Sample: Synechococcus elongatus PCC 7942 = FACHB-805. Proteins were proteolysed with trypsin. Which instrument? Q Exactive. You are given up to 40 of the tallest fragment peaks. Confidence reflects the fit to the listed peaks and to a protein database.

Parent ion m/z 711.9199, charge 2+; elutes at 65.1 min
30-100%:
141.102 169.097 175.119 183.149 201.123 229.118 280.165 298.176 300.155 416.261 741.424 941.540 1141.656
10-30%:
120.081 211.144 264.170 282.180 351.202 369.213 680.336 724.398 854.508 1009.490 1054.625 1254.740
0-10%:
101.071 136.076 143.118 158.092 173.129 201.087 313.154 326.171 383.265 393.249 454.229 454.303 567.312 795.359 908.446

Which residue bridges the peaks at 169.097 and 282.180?
Observed 113.083, residue mass 113.084, matched to leucine or isoleucine (L/I).

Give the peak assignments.
| m/z | ion |
|---|---|
| 175.119 | y(1) +R |
| 416.261 | y(3) +QL |
| 741.424 | y(6) +PLD |
| 854.508 | y(7) +L |
| 941.540 | y(8) +S |
| 1054.625 | y(9) +L |
| 1141.656 | y(10) +S |
| 1254.740 | y(11) +L |
| 169.097 | b(2) +AP |
| 282.180 | b(3) +L |
| 369.213 | b(4) +S |
| 158.092 | y(1)-17 |
| 724.398 | y(6)-17 |
| 264.170 | b(3)-18 |
| 351.202 | b(4)-18 |
| 141.102 | a(2) |
| 173.129 | internal LS-28 |
| 183.149 | internal PL-28 |
| 201.123 | internal LS |
| 211.144 | internal PL |
| 280.165 | internal PLS-18 |
| 298.176 | internal PLS |
| 326.171 | internal PLD |
| 454.229 | internal PLDQ |
| 567.312 | internal PLDQL |
| 101.071 | immonium Q |

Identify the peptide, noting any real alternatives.
APLSLSLPLDQLR, probability 0.99
Looks chimeric with: DLALTLDSEFAAR [z=2] - b(2) 229.118, b(3) 300.155, y(6) 680.336, y(7) 795.359, y(8) 908.446, y(9) 1009.490